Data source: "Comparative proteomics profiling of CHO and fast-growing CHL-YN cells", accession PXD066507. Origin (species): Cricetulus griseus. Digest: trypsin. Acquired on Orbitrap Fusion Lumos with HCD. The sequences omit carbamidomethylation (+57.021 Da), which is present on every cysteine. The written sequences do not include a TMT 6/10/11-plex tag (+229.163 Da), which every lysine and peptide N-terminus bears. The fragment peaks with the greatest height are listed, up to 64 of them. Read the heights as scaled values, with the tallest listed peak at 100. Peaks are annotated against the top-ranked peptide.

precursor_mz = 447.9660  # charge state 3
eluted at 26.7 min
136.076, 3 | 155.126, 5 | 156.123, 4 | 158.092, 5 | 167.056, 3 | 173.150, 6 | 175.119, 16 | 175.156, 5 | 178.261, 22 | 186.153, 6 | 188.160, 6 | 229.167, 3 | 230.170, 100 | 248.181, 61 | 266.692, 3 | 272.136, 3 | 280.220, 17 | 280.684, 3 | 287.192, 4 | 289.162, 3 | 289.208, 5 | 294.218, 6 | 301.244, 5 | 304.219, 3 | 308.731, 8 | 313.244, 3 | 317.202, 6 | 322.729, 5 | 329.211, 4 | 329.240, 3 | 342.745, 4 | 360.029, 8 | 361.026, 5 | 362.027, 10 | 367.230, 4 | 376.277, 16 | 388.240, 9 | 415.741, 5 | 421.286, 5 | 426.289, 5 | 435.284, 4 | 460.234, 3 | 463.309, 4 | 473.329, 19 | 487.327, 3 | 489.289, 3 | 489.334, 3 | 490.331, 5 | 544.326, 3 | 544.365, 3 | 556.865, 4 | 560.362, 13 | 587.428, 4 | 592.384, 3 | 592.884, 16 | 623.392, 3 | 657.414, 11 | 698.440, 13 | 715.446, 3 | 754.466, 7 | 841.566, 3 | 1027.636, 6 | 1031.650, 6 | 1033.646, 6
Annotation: y1 (376.277); y2 (473.329); y3 (544.365); y5 (698.440); b1 (287.192); b2²⁺ (322.729); b5²⁺ (435.284); tag ion (230.170)
Putative peptide: GKPGAPK (prob. 90%)
Chemical formula: C53[13C]12H111N12[15N]3O14
Mass error: +1.0 ppm
From protein: Striatin interacting protein 2 (Strip2, A0A8C2LUZ7)
Position in protein: 28-34
Protein's organism: Cricetulus griseus
Order taken from the database: P3-G4